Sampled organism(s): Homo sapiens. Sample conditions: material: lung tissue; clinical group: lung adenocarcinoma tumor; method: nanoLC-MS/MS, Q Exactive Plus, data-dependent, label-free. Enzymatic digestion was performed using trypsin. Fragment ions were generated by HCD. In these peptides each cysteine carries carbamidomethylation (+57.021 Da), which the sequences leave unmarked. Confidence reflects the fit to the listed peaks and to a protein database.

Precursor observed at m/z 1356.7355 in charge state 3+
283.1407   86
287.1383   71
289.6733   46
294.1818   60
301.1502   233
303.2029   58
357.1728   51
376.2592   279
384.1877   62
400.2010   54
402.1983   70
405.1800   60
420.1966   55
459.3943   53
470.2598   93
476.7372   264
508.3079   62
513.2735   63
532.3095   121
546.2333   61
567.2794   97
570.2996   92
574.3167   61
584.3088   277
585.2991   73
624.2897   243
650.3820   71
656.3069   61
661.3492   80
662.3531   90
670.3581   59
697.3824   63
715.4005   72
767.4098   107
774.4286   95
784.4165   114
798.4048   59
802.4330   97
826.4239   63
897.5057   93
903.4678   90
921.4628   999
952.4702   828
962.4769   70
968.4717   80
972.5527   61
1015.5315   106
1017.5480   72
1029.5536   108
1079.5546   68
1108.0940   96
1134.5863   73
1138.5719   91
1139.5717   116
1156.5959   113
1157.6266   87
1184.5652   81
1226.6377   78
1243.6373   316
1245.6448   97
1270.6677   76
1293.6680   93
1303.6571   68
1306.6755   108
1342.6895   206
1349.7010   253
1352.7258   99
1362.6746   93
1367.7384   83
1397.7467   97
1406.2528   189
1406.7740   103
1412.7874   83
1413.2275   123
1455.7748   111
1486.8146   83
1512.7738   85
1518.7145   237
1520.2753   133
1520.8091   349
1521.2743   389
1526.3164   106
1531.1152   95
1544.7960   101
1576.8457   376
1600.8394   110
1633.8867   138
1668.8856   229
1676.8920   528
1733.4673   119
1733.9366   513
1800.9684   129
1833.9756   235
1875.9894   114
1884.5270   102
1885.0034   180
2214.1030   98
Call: NSVTSLLSIINDLLEQLGQLDTVDLN[Deamidated]KLNEIEGTLNK
Assignment confidence: long shot, 30%
Also possible: NSVTSLLSIINDLLEQLGQ[Deamidated]LDTVDLNKLNEIEGTLNK (long shot, 25%); NSVTSLLSIINDLLEQLGQLDTVDLNKLN[Deamidated]EIEGTLNK (long shot, 25%); NSVTSLLSIINDLLEQ[Deamidated]LGQLDTVDLNKLNEIEGTLNK (long shot, 5%)
Species: Homo sapiens
Explained peaks, taking the likeliest candidate: 532.3095 = y5 | 661.3492 = y6 | 774.4286 = y7 | 903.4678 = y8 | 1486.8146 = y13 | 1015.5315 = y18++ | 1079.5546 = y19++ | 1108.0940 = y20++ | 1349.7010 = y24++ | 1406.2528 = y25++ | 1520.8091 = y27++ | 1633.8867 = y29++ | 1733.9366 = y31++ | 1833.9756 = y33++ | 1884.5270 = y34++ | 301.1502 = b3 | 402.1983 = b4 | 715.4005 = b7 | 802.4330 = b8 | 1526.3164 = b28++ | 1397.7467 = y25-NH3++ | 1668.8856 = y30-NH3++ | 1875.9894 = y34-NH3++ | 283.1407 = b3-H2O | 384.1877 = b4-H2O | 584.3088 = b6-H2O | 585.2991 = b6-NH3 | 697.3824 = b7-H2O | 784.4165 = b8-H2O | 897.5057 = b9-H2O | 1352.7258 = b13-H2O | 470.2598 = LNEI internal